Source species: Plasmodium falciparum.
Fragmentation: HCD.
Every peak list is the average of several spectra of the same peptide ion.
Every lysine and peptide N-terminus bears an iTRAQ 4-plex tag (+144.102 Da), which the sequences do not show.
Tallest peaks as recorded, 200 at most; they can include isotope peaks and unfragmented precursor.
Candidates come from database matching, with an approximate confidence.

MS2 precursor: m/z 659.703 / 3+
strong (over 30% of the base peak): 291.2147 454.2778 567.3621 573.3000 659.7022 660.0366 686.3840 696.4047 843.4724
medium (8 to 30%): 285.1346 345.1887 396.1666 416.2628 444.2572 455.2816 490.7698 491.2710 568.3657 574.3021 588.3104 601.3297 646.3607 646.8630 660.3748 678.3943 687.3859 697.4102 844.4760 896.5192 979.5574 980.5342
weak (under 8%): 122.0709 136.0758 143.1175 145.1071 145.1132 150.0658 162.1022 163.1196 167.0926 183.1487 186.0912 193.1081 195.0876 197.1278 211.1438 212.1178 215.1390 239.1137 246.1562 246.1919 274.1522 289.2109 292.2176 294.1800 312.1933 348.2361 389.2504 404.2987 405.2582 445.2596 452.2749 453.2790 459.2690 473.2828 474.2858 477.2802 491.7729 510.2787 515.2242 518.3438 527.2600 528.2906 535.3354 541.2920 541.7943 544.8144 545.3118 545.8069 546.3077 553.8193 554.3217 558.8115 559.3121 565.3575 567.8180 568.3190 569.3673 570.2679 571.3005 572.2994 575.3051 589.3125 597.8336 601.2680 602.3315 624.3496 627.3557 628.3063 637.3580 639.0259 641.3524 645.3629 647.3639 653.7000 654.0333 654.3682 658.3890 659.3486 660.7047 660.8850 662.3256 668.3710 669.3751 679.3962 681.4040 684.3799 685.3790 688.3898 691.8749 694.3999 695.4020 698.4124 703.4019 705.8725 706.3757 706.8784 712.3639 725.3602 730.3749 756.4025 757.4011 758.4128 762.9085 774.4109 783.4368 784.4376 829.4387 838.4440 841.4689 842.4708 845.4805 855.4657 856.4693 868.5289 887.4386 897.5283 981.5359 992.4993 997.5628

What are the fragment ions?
{"291.2147": "y1", "454.2778": "y2", "567.3621": "y3", "696.4047": "y4", "843.4724": "y5", "980.5342": "y6", "490.7698": "y6 2+", "541.2920": "y7 2+", "597.8336": "y8 2+", "646.3607": "y9 2+", "274.1522": "b1", "345.1887": "b2", "444.2572": "b3", "573.3000": "b4", "686.3840": "b5", "783.4368": "b6", "896.5192": "b7", "997.5628": "b8", "567.8180": "b9 2+", "641.3524": "b10 2+", "705.8725": "b11 2+", "678.3943": "y4-H2O", "637.3580": "y9-H2O 2+", "668.3710": "b5-H2O", "979.5574": "b8-H2O", "558.8115": "b9-H2O 2+", "246.1562": "a1", "416.2628": "a3", "545.3118": "a4", "658.3890": "a5", "868.5289": "a7", "653.7000": "precursor-H2O 3+", "659.7022": "precursor 3+", "183.1487": "int(LP-CO)", "197.1278": "int(LT-H2O)", "211.1438": "int(LP)", "215.1390": "int(LT)", "239.1137": "int(TH)", "285.1346": "int(HF)", "294.1800": "int(PLT-H2O)", "312.1933": "int(PLT)", "515.2242": "int(THFE)", "527.2600": "int(HFEL)", "725.3602": "int(PLTHFE)", "136.0758": "imm(Y)", "145.1071": "cleaved tag", "292.2176": "y1 M+1", "445.2596": "b3 M+1", "455.2816": "y2 M+1", "491.2710": "y6 2+ M+1", "491.7729": "y6 2+ M+2", "541.7943": "y7 2+ M+1", "546.3077": "a4 M+1", "559.3121": "b9-H2O 2+ M+1", "568.3190": "b9 2+ M+1", "568.3657": "y3 M+1", "569.3673": "y3 M+2", "574.3021": "b4 M+1", "575.3051": "b4 M+2", "646.8630": "y9 2+ M+1", "647.3639": "y9 2+ M+2", "654.0333": "precursor-H2O 3+ M+1", "654.3682": "precursor-H2O 3+ M+2", "660.0366": "precursor 3+ M+1", "660.3748": "precursor 3+ M+2", "660.7047": "precursor 3+ M+3", "669.3751": "b5-H2O M+1", "679.3962": "y4-H2O M+1", "687.3859": "b5 M+1", "688.3898": "b5 M+2", "697.4102": "y4 M+1", "698.4124": "y4 M+2", "706.3757": "b11 2+ M+1", "706.8784": "b11 2+ M+2", "784.4376": "b6 M+1", "844.4760": "y5 M+1", "845.4805": "y5 M+2", "897.5283": "b7 M+1", "981.5359": "y6 M+1"}

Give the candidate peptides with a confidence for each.
EAVELPLTHFELYK - 99%

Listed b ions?
b1, b2, b3, b4, b5, b6, b7, b8, b9, b10 and b11.

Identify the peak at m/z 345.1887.
Assignment for m/z 345.1887: b2, i.e. the first 2 residues (EA), charge 1+.

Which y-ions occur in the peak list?
y1, y2, y3, y4, y5, y6, y7, y8 and y9.